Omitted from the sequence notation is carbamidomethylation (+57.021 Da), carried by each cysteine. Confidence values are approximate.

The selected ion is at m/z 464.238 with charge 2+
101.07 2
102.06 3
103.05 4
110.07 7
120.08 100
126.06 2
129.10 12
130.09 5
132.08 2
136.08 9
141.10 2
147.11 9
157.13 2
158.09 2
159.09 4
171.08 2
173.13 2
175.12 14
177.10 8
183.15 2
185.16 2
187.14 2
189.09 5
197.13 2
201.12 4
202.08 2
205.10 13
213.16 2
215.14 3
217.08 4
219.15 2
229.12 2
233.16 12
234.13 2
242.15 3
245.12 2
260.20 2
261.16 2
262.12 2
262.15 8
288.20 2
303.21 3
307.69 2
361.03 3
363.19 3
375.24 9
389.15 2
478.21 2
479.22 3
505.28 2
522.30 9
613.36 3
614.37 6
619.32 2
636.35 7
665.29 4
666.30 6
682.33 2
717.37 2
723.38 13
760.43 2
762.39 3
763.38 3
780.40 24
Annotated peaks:
mz,ion
175.12,y1
262.15,y2
375.24,y3
522.30,y4
636.35,y5
723.38,y6
780.40,y7
205.10,b2
158.09,y1-NH3
245.12,y2-NH3
505.28,y4-NH3
619.32,y5-NH3
762.39,y7-H2O
763.38,y7-NH3
389.15,b4-NH3
177.10,a2
173.13,int LS-CO
201.12,int LS
202.08,int SN
233.16,int FL-CO
234.13,int NF-CO
261.16,int FL
262.12,int NF
120.08,imm F
Best match: FGSNFLSR (99%)
Molecular formula: C42H62N12O12 | Explained intensity: 64% | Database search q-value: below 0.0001 | From protein: Arf-GAP with SH3 domain, ANK repeat and PH domain-containing protein 1 (ASAP1, Q9ULH1) | Residues: 102-109 | Organism: Homo sapiens | Precursor neutral mass: 926.461 Da

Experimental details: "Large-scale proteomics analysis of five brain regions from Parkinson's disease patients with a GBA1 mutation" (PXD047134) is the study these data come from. The sample originates from Homo sapiens. Tissue lysed in 5% SDS, S-Trap digestion with trypsin, nanoUPLC C18 (T3 HSS) 150 min gradient, Q Exactive HFX, data-dependent acquisition Top20. Recorded for this sample: material: brain tissue; clinical group: idiopathic Parkinson's disease. Digest: trypsin. Precursors were fragmented using HCD.